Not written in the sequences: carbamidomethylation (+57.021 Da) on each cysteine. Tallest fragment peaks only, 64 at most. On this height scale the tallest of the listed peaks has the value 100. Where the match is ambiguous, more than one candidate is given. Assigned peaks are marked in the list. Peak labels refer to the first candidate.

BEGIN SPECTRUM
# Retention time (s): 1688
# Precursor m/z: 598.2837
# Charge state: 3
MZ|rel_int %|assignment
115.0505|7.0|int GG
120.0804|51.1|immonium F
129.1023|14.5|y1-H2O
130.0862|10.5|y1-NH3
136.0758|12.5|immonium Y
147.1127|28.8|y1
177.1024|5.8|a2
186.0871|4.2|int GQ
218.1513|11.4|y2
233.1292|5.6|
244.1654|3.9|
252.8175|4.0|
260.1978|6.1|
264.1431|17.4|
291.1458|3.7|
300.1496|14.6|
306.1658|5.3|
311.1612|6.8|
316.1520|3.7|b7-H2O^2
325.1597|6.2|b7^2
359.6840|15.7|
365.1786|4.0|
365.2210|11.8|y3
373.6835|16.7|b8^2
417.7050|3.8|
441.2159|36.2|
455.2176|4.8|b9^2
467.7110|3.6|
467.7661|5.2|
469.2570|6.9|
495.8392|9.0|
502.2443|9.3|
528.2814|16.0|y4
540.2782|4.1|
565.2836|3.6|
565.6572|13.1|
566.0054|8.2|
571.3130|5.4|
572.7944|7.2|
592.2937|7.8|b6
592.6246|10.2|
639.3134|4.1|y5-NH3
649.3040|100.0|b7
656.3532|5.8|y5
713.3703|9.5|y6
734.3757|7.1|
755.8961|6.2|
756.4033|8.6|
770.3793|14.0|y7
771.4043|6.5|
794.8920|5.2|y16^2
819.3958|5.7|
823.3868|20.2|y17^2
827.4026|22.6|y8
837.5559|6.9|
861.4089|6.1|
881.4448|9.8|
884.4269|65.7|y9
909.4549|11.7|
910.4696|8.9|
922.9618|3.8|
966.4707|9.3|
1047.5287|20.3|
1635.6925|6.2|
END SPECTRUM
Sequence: FGGRSSGPYGGGGQYFAK
Estimated probability: 0.99
Mods: none | Chemical formula: C81H113N23O24 | Monoisotopic mass: 1791.8329 Da | Precursor error: -2.0 ppm | Measured neutral mass: 1791.829 Da

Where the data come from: Species sampled: Homo sapiens. Peptides were fragmented with HCD.